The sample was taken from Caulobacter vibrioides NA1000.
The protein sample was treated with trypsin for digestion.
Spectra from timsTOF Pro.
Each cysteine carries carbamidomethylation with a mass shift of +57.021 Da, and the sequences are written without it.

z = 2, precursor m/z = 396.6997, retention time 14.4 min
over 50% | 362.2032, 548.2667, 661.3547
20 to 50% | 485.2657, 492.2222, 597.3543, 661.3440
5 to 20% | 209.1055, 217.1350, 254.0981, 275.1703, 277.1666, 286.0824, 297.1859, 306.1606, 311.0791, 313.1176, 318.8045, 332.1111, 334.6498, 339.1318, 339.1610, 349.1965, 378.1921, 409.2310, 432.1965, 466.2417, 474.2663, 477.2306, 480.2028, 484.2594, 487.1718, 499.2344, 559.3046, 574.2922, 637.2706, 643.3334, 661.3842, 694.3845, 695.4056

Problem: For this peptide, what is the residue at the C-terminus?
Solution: The residue is lysine (K).

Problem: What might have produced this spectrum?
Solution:
- MLADSGAK	0.99

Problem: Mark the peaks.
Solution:
mz,ion
217.1350,a2+
275.1703,y3+
362.2032,y4+
477.2306,y5+
548.2667,y6+
661.3547,y7+

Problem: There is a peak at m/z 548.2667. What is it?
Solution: The m/z 548.2667 peak is y6+, meaning the last 6 residues (ADSGAK), charge 1+.